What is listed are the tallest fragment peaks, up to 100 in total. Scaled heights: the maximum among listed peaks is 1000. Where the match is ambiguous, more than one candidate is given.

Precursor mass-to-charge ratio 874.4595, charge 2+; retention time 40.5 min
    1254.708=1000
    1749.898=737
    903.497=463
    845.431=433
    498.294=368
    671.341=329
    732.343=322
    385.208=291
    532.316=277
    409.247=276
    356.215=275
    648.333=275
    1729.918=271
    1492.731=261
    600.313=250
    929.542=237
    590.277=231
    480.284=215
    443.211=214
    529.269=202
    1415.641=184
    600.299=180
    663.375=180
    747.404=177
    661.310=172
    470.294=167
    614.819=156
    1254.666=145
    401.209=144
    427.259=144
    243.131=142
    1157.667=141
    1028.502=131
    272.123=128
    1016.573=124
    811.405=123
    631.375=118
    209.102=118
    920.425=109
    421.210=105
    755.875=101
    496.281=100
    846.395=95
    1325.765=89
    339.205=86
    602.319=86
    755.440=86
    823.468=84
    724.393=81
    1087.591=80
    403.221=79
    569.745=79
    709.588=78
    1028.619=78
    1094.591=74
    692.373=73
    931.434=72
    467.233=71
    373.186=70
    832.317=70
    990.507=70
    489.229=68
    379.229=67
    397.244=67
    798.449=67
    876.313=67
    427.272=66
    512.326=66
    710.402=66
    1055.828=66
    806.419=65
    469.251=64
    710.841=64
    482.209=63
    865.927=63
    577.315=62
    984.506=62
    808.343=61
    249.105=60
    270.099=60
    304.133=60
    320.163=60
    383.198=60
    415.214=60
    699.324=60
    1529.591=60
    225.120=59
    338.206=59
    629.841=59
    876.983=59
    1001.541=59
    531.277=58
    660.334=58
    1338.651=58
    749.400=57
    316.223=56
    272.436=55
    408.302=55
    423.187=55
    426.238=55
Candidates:
- HAAYFAALGVVASSVER	99%
Modified residues: none | Formula: C79H122N22O23 | Calculated mass: 1746.9053 Da | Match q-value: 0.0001 | From protein: Adenylosuccinate lyase (CCNA_02572, A0A0H3CCG5) | Species: Caulobacter vibrioides | Measured neutral mass: 1746.904 Da | Stretches of unproven order: H1-A2, A3-Y4, G9-V10, A12-S13, S14-R17
Assignments: 648.333 (y_6), 747.404 (y_7 +V), 903.497 (y_9 +GV), 1016.573 (y_10 +L), 1087.591 (y_11 +A), 209.102 (b_2 +HA), 443.211 (b_4 +AY), 590.277 (b_5 +F), 661.310 (b_6 +A), 732.343 (b_7 +A), 845.431 (b_8 +L), 629.841 (b_13^2), 577.315 (b_12-H2O^2)

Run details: The sample was prepared from Caulobacter vibrioides NA1000. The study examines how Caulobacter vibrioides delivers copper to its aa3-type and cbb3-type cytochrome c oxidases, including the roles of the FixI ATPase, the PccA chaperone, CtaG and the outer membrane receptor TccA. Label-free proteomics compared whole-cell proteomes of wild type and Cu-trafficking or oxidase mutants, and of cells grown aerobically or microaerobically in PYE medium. Sample details: strain: NA1000; material: whole cells. Proteolysis was carried out with trypsin. Analysis was carried out on timsTOF Pro.